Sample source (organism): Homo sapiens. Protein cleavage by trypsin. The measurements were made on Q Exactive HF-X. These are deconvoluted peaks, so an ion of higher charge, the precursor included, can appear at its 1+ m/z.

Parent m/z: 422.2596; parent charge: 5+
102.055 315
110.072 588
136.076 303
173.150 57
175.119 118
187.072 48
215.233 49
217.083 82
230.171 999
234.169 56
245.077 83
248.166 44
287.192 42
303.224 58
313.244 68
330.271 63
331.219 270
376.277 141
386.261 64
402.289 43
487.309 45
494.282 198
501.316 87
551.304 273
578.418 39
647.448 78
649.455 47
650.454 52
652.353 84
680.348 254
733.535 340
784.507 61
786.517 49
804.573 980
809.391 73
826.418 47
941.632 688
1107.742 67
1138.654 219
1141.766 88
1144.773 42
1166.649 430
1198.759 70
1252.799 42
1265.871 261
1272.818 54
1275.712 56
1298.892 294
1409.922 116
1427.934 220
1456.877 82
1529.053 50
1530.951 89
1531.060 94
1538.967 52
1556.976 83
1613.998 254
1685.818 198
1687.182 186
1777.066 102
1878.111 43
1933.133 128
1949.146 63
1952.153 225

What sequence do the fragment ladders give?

With a charge of 5+, the precursor at m/z 422.2596 amounts to 2106.262 Da as a neutral molecule.

y ladder, read from the C-terminal end, beginning with water plus a proton (19.018):
y1 376.277: +357.259 = K(+229.16)
y2 733.535: +357.258 = K(+229.16)
y3 804.573: +71.038 = A
y4 941.632: +137.059 = H
y5 1298.892: +357.260 = K(+229.16)
y6 1427.934: +129.042 = E
y7 1556.976: +129.042 = E
y8 1613.998: +57.022 = G
y9 1777.066: +163.068 = Y
Step from the last y ion to MH+: 330.20 = T with the terminal +229.16

The b series is read from the N-terminus and starts from a proton (1.007):
b1 331.219: +330.212 = T with the terminal +229.16
b2 494.282: +163.063 = Y
b3 551.304: +57.022 = G
b4 680.348: +129.044 = E
b5 809.391: +129.043 = E
b6 1166.649: +357.258 = K(+229.16)

The peptide that matches is [TMT6plex]-TYGEEK[TMT6plex]HAK[TMT6plex]K[TMT6plex], with a calculated mass of 2106.261 Da.

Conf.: 99%
Matched peaks:
  230.171 tag ion
  804.573 y(3)
  941.632 y(4)
  110.072 imm(H)
  1166.649 b(6)
  733.535 y(2)
  102.055 imm(E)
  136.076 imm(Y)
  1298.892 y(5)
  551.304 b(3)
  331.219 b(1)
  680.348 b(4)
  1613.998 y(8)
  1427.934 y(6)
  1138.654 a(6)
  494.282 b(2)
  376.277 y(1)
  1409.922 y(6)-H2O
  1777.066 y(9)
  652.353 b(7)(2+)
  1556.976 y(7)
  809.391 b(5)
  303.224 a(1)
  1538.967 y(7)-H2O
  187.072 internal-GE
  487.309 internal-EK[TMT6plex]